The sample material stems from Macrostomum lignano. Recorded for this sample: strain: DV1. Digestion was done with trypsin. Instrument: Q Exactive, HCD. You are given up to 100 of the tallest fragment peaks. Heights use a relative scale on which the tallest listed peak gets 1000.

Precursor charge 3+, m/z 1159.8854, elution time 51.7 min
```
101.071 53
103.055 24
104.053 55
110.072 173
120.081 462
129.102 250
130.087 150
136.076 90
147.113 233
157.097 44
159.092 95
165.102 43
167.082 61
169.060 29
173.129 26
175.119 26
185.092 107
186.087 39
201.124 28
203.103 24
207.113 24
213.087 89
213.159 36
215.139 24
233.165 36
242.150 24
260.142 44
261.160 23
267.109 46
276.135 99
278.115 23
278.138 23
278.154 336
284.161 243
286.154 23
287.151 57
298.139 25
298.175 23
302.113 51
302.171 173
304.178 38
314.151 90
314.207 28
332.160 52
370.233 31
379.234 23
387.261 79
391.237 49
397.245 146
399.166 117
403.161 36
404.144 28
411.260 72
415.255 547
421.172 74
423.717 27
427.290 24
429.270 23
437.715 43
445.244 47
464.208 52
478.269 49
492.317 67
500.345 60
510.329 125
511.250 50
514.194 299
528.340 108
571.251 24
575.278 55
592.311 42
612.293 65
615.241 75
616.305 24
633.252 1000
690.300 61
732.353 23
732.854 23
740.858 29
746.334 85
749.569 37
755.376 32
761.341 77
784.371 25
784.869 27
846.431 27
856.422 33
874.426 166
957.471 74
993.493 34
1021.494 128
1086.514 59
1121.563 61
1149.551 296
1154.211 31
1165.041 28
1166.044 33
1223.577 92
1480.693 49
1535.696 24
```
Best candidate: FRC(+57.02)PEALFQPSFLGMESSGIHETTYNSIMK
Confidence in the match: high
PTMs: carbamidomethylation on C3
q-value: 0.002
Order not shown by the fragments: F1-R2, P4-E5, P10-F12, L13-E16, S17-I20
Peak assignments: 101.07: imm Q | 104.05: imm M | 110.07: imm H | 120.08: imm F | 129.10: y1-H2O+ | 130.09: y1-NH3+ | 136.08: imm Y | 147.11: y1+ | 260.14: y2-H2O+ | 278.15: y2+ | 287.15: b2-NH3+ | 298.14: int PEA | 304.18: b2+ | 314.15: int PSF-H2O | 332.16: int PSF | 391.24: y3+ | 437.72: b7++ | 445.24: int PSFL | 464.21: b3+ | 478.27: y4+ | 511.25: b8++ | 575.28: b9++ | 592.31: y5+ | 612.29: y10++ | 690.30: b5+ | 740.86: b12++ | 755.38: y6+ | 761.34: b6+ | 784.37: y14++ | 784.87: y14++ isotope | 846.43: a7+ | 856.42: y7+ | 874.43: b7+ | 957.47: y8+ | 993.49: a8+ | 1021.49: b8+ | 1086.51: y9+ | 1121.56: a9+ | 1149.55: b9+ | 1154.21: p-NH3+++ | 1165.04: y21++ | 1223.58: y10+ | 1480.69: b12+ | 1535.70: b27-NH3++